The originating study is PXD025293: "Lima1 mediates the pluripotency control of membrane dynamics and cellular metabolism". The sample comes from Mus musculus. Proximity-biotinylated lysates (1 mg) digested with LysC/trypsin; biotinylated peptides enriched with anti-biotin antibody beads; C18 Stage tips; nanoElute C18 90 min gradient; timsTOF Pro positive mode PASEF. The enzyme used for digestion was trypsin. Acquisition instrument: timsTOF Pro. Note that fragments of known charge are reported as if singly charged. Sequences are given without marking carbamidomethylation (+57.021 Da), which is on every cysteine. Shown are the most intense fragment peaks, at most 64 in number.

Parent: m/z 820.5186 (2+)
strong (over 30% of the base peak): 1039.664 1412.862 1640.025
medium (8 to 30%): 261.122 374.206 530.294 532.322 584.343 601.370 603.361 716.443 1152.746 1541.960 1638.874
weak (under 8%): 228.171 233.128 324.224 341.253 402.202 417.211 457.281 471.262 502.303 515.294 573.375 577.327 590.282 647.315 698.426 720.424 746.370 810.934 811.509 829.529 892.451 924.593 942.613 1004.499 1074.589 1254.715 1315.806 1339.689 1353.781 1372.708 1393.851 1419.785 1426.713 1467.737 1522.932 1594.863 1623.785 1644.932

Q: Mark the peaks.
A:
- 532.322: y4
- 603.361: y5 +A
- 716.443: y6 +I
- 829.529: y7 +I
- 942.613: y8 +L
- 1039.664: y9 +P
- 1152.746: y10 +L
- 1315.806: y11 +Y
- 1412.862: y12 +P
- 228.171: b2 +VK
- 601.370: b5 +PYL
- 698.426: b6 +P
- 811.509: b7 +L
- 924.593: b8 +I
- 515.294: y4-NH3
- 471.262: b4-NH3
- 584.343: b5-NH3
- 573.375: a5
- 1640.025: prec
- 233.128: PY-CO internal
- 261.122: PY internal
- 374.206: PYL internal
- 502.303: KPYL internal

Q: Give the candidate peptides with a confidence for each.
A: VKPYLPLIIAPLFR, very strong